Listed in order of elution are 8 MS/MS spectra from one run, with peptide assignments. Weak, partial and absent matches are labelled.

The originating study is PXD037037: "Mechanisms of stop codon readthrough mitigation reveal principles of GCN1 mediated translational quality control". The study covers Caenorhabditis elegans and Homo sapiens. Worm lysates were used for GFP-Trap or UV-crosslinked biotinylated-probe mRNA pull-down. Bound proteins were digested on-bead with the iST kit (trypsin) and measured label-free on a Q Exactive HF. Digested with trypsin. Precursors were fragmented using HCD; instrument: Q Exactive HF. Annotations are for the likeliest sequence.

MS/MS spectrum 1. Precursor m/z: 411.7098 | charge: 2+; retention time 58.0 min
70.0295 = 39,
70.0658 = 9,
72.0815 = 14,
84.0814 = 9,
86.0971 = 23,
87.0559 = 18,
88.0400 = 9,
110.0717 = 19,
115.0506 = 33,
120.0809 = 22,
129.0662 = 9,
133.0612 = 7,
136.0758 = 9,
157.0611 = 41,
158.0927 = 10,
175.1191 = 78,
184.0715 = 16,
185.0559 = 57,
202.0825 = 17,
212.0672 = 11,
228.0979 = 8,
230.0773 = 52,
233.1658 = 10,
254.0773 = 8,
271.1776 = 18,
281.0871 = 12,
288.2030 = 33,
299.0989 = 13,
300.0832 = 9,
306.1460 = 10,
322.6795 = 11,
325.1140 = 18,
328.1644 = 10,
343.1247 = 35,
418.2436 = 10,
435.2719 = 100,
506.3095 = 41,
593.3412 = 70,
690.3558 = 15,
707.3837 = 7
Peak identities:
- y1, 175.1191
- y2, 288.2030
- y3, 435.2719
- y4, 506.3095
- y5, 593.3412
- y6, 707.3837
- b2, 230.0773
- y1-NH3, 158.0927
- y2-NH3, 271.1776
- y3-NH3, 418.2436
- y6-NH3, 690.3558
- b2-H2O, 212.0672
- b3-H2O, 299.0989
- b3-NH3, 300.0832
- a1, 88.0400
- a2, 202.0825
- int. SAF, 306.1460
- Imm-L/I, 86.0971
- Imm-N, 87.0559
- Imm-F, 120.0809
Putative IDs:
1) N(deam)NSAFLR 0.98
Stretches of unproven order: none

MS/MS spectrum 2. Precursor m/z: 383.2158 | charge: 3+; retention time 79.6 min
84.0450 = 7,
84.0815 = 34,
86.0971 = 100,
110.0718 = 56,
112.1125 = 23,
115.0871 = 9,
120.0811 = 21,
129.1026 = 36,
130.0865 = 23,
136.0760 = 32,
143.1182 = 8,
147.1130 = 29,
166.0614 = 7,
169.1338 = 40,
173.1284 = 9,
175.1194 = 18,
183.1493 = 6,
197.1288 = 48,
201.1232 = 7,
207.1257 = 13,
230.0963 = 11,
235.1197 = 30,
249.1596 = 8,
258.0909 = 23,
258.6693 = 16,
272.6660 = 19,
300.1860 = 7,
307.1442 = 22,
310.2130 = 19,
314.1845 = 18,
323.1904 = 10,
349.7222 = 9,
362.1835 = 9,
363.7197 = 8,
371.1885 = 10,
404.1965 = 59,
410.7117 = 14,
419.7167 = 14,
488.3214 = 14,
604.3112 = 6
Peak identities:
- y1, 147.1130
- y2, 307.1442
- y3, 404.1965
- y5, 604.3112
- y6++, 371.1885
- y7++, 419.7167
- b2, 197.1288
- b3, 310.2130
- b5++, 272.6660
- b6++, 323.1904
- y1-H2O, 129.1026
- y1-NH3, 130.0865
- y6-H2O++, 362.1835
- y7-H2O++, 410.7117
- b6-H2O++, 314.1845
- b7-H2O++, 363.7197
- a1, 112.1125
- a2, 169.1338
- int. TV-CO, 173.1284
- int. TV, 201.1232
- int. PH-CO, 207.1257
- int. PC(cam)-CO, 230.0963
- int. PH, 235.1197
- int. PC(cam), 258.0909
- Imm-K-NH3, 84.0815
- Imm-L/I, 86.0971
- Imm-H, 110.0718
Putative IDs:
1) (+26)-IGLPHTVPC(cam)K 0.85
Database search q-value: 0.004; Stretches of unproven order: I1-G2

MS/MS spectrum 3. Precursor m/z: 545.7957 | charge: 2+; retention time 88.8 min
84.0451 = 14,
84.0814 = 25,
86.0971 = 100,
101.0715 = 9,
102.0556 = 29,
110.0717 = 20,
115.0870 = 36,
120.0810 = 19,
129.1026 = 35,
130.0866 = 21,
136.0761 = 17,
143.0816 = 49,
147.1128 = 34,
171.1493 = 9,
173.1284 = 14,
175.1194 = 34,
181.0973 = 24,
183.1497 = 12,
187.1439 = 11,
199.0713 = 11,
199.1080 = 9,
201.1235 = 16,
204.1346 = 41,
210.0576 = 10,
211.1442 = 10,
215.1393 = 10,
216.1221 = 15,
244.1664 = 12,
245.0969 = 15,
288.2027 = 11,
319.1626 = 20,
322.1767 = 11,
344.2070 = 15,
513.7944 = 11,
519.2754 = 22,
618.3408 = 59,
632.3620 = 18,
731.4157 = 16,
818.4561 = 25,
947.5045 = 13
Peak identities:
- y1, 147.1128
- y2, 204.1346
- y3, 319.1626
- y5, 519.2754
- y6, 632.3620
- b2, 245.0969
- y1-H2O, 129.1026
- y1-NH3, 130.0866
- b2-CH4SO, 181.0973
- prec-CH4SO++, 513.7944
- Imm-K-NH3, 84.0814
- Imm-L/I, 86.0971
Putative IDs:
1) M(ox)PTILSIN(deam)GK 0.85
2) MP(ox)TILSIN(deam)GK 0.15
Too few site-determining ions to place the modification firmly.
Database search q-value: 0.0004; Stretches of unproven order: M1-P2, T3-I4, S6-I7

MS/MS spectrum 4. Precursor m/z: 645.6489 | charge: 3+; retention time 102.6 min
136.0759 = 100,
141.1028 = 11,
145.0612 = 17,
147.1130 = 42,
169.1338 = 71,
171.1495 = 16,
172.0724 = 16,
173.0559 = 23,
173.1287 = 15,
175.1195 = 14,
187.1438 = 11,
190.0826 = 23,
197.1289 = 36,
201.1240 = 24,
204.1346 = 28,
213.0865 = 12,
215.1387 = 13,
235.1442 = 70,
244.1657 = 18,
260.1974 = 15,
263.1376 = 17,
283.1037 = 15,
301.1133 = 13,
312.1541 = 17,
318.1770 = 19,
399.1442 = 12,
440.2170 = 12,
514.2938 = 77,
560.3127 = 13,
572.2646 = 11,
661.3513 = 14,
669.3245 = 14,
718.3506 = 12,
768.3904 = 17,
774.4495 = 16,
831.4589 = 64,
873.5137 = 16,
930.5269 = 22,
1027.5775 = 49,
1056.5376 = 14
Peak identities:
- y1, 147.1130
- y2, 204.1346
- y3, 318.1770
- y5, 560.3127
- y6, 661.3513
- y8, 873.5137
- b2, 173.0559
- b3, 301.1133
- b3-H2O, 283.1037
- a2, 145.0612
- int. TC(cam)H, 399.1442
- Imm-Y, 136.0759
Putative IDs:
1) N(deam)GQTVTC(cam)HYVLTLENGK 0.75

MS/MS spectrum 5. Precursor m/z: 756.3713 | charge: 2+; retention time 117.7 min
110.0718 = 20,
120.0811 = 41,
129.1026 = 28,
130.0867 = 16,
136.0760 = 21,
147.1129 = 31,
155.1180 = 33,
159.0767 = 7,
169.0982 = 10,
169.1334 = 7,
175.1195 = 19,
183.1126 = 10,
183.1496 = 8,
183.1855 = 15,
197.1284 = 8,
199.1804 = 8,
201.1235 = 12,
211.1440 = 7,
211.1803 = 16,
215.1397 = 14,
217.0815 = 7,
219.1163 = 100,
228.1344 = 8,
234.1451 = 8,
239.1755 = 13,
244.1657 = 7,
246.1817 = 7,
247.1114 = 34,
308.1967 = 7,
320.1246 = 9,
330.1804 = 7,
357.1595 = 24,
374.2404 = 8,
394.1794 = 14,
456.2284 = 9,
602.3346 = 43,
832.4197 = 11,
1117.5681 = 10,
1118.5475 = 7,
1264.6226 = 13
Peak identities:
- y1, 147.1129
- y2, 246.1817
- y3, 374.2404
- y5, 602.3346
- y7, 832.4197
- y11, 1264.6226
- b2, 247.1114
- b3, 394.1794
- y1-H2O, 129.1026
- y1-NH3, 130.0867
- b2-CH4SO, 183.1126
- b3-CH4SO, 330.1804
- a2, 219.1163
- int. LT-H2O, 197.1284
- int. LT, 215.1397
- int. QV, 228.1344
- int. FGD, 320.1246
- int. PMQ, 357.1595
- int. PMQV, 456.2284
- Imm-F, 120.0811
Putative IDs:
1) M(ox)VFGDLTEPMQVK isolated at M+1 0.99
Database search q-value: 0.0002; Stretches of unproven order: M1-V2, G4-L6, T7-E8, P9-M10

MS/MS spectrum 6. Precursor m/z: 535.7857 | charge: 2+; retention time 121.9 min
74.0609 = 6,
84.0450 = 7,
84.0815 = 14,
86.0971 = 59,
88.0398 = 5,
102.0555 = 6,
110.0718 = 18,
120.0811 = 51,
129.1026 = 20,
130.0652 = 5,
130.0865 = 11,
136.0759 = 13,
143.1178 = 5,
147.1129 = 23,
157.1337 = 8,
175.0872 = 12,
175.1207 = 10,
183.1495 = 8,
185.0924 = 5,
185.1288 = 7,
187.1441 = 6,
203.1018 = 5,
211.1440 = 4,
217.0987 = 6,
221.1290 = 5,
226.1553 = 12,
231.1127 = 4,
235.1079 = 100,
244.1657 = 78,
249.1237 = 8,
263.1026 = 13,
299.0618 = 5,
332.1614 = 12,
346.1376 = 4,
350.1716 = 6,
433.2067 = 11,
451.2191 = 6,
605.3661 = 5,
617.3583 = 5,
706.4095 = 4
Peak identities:
- y1, 147.1129
- y2, 244.1657
- y5, 605.3661
- y6, 706.4095
- b2, 263.1026
- y1-H2O, 129.1026
- y1-NH3, 130.0865
- y2-H2O, 226.1553
- b3-H2O, 346.1376
- a1, 88.0398
- a2, 235.1079
- int. IP-CO, 183.1495
- int. TT-H2O, 185.0924
- int. TT, 203.1018
- int. IP, 211.1440
- int. FT-CO, 221.1290
- int. FT-H2O, 231.1127
- int. FT, 249.1237
- int. FTT-H2O, 332.1614
- int. FTT, 350.1716
- int. TTFT, 451.2191
- Imm-T, 74.0609
- Imm-K-NH3, 84.0815
- Imm-L/I, 86.0971
- Imm-F, 120.0811
Putative IDs:
1) DFTTFTIPK isolated at M+1 0.99
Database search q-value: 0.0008; Stretches of unproven order: D1-F2, F5-I7

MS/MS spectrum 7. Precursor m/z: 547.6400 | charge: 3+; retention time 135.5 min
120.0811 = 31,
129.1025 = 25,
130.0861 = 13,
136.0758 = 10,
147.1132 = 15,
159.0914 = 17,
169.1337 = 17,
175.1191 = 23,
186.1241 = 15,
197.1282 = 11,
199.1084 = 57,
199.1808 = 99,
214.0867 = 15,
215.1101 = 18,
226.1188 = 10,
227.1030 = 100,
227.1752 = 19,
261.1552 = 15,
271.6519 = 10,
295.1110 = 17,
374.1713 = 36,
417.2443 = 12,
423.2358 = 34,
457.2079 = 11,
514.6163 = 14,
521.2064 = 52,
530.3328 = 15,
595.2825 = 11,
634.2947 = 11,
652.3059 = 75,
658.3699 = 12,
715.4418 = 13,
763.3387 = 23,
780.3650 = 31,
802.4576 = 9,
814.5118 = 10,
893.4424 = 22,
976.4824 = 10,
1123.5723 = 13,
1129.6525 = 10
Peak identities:
- y1, 147.1132
- y2, 261.1552
- y4, 417.2443
- y5, 530.3328
- y6, 715.4418
- y7, 814.5118
- y10, 1129.6525
- y11++, 658.3699
- y13+++, 514.6163
- b2, 197.1282
- y1-H2O, 129.1025
- y1-NH3, 130.0861
- a2, 169.1337
- Imm-W, 159.0914
Putative IDs:
1) VPEWSDLVK(cam)LGVNK 0.90
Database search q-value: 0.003; Stretches of unproven order: S5-L7, G11-V12

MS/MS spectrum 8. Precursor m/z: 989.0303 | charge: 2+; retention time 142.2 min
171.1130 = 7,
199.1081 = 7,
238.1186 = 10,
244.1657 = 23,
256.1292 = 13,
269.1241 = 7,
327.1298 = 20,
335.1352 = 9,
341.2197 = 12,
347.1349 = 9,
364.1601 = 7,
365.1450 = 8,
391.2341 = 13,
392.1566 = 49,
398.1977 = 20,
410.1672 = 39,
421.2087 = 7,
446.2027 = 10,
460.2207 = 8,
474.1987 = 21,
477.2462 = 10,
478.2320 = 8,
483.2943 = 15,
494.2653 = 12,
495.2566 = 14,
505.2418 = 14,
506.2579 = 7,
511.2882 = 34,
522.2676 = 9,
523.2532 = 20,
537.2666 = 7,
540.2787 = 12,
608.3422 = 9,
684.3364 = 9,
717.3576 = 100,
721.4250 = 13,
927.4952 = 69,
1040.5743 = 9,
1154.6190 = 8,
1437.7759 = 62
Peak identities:
- y2, 244.1657
- y3, 391.2341
- y4, 506.2579
- y6, 717.3576
- y8, 927.4952
- y9, 1040.5743
- y10, 1154.6190
- y13, 1437.7759
- b3, 269.1241
- b6, 540.2787
- b5-NH3, 410.1672
- b6-H2O, 522.2676
- b6-NH3, 523.2532
- int. GL, 171.1130
- int. PT, 199.1081
- int. GPT-H2O, 238.1186
- int. GPT, 256.1292
- int. PND, 327.1298
- int. LNI, 341.2197
- int. PNDF, 474.1987
- int. P(ox)GLNI, 511.2882
- int. PIPND, 537.2666
- int. P(ox)GLNIP, 608.3422
- int. PIPNDF, 684.3364
Putative IDs:
1) NGPTGLP(ox)GLNIPIPNDFPK 0.70